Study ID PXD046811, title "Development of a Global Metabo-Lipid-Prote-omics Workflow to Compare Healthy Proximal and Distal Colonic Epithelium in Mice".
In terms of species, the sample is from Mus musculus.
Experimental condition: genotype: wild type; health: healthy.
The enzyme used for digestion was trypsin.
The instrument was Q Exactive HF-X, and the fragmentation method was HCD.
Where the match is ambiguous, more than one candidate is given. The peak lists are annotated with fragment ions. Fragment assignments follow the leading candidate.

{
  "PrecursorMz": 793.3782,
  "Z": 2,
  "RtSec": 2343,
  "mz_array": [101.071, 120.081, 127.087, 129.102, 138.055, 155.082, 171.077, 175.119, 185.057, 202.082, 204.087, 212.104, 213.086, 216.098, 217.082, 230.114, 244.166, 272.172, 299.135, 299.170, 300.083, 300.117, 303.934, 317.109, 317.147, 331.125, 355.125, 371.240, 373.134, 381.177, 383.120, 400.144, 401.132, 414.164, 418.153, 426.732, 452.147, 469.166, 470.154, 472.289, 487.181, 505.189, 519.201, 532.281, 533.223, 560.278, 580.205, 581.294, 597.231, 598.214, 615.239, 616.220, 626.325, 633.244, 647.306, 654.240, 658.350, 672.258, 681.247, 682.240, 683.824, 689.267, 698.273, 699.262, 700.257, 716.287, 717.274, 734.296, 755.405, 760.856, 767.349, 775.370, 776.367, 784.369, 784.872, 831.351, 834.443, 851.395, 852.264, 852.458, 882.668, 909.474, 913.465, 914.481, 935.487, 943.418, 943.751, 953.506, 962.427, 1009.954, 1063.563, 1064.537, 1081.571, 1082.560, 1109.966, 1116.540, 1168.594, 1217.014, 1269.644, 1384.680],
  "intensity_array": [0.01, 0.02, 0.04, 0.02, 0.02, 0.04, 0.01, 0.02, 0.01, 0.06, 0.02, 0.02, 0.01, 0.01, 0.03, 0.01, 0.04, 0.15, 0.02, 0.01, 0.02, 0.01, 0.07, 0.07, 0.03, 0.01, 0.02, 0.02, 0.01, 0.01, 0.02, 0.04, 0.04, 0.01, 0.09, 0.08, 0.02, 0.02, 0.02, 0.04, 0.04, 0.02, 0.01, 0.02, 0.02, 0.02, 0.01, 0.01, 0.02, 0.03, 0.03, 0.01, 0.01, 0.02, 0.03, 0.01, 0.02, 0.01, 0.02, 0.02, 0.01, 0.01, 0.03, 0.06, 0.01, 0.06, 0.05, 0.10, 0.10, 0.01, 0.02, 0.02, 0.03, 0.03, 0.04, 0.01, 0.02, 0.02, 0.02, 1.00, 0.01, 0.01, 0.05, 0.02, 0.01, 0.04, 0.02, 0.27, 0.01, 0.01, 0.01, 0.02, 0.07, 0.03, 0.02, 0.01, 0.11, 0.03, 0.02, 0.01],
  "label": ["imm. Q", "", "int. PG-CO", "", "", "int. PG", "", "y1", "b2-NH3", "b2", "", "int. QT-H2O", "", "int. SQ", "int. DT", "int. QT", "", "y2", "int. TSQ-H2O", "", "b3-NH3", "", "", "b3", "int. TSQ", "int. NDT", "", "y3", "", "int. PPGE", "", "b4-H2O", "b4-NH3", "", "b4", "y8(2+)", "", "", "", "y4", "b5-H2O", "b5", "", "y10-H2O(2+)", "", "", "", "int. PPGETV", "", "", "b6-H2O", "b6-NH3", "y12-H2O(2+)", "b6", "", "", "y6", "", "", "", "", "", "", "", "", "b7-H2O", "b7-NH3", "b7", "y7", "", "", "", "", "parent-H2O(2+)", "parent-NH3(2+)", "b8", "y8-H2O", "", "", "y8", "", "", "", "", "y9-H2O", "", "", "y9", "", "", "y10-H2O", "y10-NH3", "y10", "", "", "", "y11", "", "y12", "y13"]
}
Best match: SNDTSQTPPGETVPR
Posterior probability: 0.99
PTMs: none
Elemental formula: C64H104N20O27
Share of listed intensity explained: 74%
Bond coverage: 12 of 14
Source protein: Calpastatin (Cast, P51125)
Location: 473-487
Protein's organism: Mus musculus
Neutral mass: 1584.742 Da
Residues whose order the peaks leave open: S1-N2, G10-E11